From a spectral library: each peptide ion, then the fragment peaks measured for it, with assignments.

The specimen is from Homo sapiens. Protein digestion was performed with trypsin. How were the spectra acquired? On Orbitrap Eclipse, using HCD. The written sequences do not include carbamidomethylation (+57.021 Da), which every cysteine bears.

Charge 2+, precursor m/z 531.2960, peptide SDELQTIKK
129.102, 6441 = y1-H2O
130.087, 1761 = y1-NH3
131.081, 1494
147.113, 2914 = y1
157.061, 2696
175.071, 4753 = a2
175.119, 2204
203.066, 9999 = b2
229.015, 2346
229.046, 2940
234.975, 920
245.077, 1416 = internal-DE
257.196, 1200 = y2-H2O
275.208, 4156 = y2
332.108, 6860 = b3
421.260, 3915 = y7-H2O++
430.264, 1940 = y7++
487.780, 1516 = y8++
489.338, 2293 = y4
522.300, 1441
600.375, 2673 = y5-NH3
602.393, 1715
617.399, 5408 = y5
630.292, 1474
640.349, 1184
730.479, 5786 = y6
731.468, 2664
834.387, 1319
841.514, 1602 = y7-H2O
859.529, 4727 = y7
1090.265, 984
How sure: very high, 99%

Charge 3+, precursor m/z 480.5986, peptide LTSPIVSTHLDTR
120.081, 705
129.103, 673
136.075, 2339
142.123, 668
147.113, 565
152.106, 403
157.097, 597
159.091, 563
169.133, 390
171.149, 7245
171.167, 365
173.127, 429
175.120, 1188 = y1
183.113, 355
183.149, 1693
185.092, 834
185.165, 362
187.143, 2029 = a2
197.128, 1180 = b2-H2O
199.143, 1952
201.123, 1015
211.144, 1110
215.137, 1311 = b2
223.109, 473
229.029, 786
229.118, 745
260.197, 466
276.166, 3393 = y2
280.165, 383 = internal-SPI-H2O
298.176, 617 = internal-SPI
310.212, 462 = internal-PIV
314.172, 704
380.211, 662 = y10+++
391.193, 444 = y3
404.251, 1199
448.216, 536
464.746, 1421 = y8++
489.276, 630
504.278, 495 = y4
506.292, 430
513.315, 682
521.286, 748 = y9++
532.289, 711
533.293, 1079
538.263, 570
569.337, 437
569.813, 982 = y10++
597.333, 939
600.346, 706
613.331, 627 = y11++
618.321, 749
631.359, 652
641.333, 902 = y5
646.376, 1631
684.342, 666
729.382, 482
731.402, 698
742.383, 770 = y6
746.401, 525
761.402, 9999
829.415, 3081 = y7
860.471, 2297
928.478, 2881 = y8
1041.573, 795 = y9
How sure: very high, 99%